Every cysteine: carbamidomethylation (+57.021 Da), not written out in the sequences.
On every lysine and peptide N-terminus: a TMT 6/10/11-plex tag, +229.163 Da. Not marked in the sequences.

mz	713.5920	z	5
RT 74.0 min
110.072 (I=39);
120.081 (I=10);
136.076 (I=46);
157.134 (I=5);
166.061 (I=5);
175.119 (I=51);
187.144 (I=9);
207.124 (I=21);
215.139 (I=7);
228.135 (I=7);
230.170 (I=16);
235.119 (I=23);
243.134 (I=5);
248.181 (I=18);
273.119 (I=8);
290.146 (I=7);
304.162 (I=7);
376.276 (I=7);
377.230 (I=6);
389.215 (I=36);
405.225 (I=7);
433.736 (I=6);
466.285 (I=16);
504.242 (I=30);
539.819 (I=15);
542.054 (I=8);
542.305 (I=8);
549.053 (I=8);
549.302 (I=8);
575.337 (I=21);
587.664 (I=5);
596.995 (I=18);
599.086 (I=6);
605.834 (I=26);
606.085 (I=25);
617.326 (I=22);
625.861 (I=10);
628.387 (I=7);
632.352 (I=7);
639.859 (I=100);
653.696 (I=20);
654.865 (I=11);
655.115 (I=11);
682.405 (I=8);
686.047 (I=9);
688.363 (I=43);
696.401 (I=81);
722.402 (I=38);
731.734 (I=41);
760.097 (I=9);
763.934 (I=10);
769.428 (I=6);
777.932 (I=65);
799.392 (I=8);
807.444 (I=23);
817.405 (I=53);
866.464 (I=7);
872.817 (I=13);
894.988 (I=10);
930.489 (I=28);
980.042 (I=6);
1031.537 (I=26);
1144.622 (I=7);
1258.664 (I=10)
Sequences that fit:
1. SAGKEFAELYPHLGPHLNLTIEAIDVDR, probability 99%
Elemental formula: C156[13C]8H257N39[15N]2O47
Matched intensity: 77%
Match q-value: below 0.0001
Neutral mass: 3562.924 Da
Residues the ladder does not order: S1-E5, P11-H12, L13-G14
Fragment annotation:
110.072 (I=39) = immonium H;
120.081 (I=10) = immonium F;
136.076 (I=46) = immonium Y;
157.134 (I=5) = ?;
166.061 (I=5) = ?;
175.119 (I=51) = y1;
187.144 (I=9) = internal LT-CO;
207.124 (I=21) = internal PH-CO;
215.139 (I=7) = internal LT;
228.135 (I=7) = internal LN;
230.170 (I=16) = tag ion;
235.119 (I=23) = internal PH;
243.134 (I=5) = internal EL;
248.181 (I=18) = ?;
273.119 (I=8) = y2-NH3;
290.146 (I=7) = y2;
304.162 (I=7) = ?;
376.276 (I=7) = ?;
377.230 (I=6) = ?;
389.215 (I=36) = y3;
405.225 (I=7) = internal PHLG;
433.736 (I=6) = ?;
466.285 (I=16) = b5 2+;
504.242 (I=30) = y4;
539.819 (I=15) = b6 2+;
542.054 (I=8) = ?;
542.305 (I=8) = ?;
549.053 (I=8) = ?;
549.302 (I=8) = ?;
575.337 (I=21) = b7 2+;
587.664 (I=5) = ?;
596.995 (I=18) = b12 3+;
599.086 (I=6) = ?;
605.834 (I=26) = ?;
606.085 (I=25) = ?;
617.326 (I=22) = y5;
625.861 (I=10) = ?;
628.387 (I=7) = ?;
632.352 (I=7) = ?;
639.859 (I=100) = b8 2+;
653.696 (I=20) = b14 3+;
654.865 (I=11) = ?;
655.115 (I=11) = ?;
682.405 (I=8) = ?;
686.047 (I=9) = b15 3+;
688.363 (I=43) = y6;
696.401 (I=81) = b9 2+;
722.402 (I=38) = ?;
731.734 (I=41) = b16 3+;
760.097 (I=9) = ?;
763.934 (I=10) = ?;
769.428 (I=6) = b17 3+;
777.932 (I=65) = b10 2+;
799.392 (I=8) = y7-H2O;
807.444 (I=23) = b18 3+;
817.405 (I=53) = y7;
866.464 (I=7) = ?;
872.817 (I=13) = ?;
894.988 (I=10) = b12 2+;
930.489 (I=28) = y8;
980.042 (I=6) = b14 2+;
1031.537 (I=26) = y9;
1144.622 (I=7) = y10;
1258.664 (I=10) = y11

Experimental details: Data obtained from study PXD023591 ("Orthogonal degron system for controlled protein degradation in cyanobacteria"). Sampled organism(s): Synechococcus elongatus PCC 7942 = FACHB-805. The sample: strain: PCC 7942; method: TMT labelling, nanoLC-MS/MS Q Exactive HF-X, HCD DDA; mixed conditions: uninduced, 2 h induced, 4 h induced degron system (3 replicates each). Proteolysis: trypsin.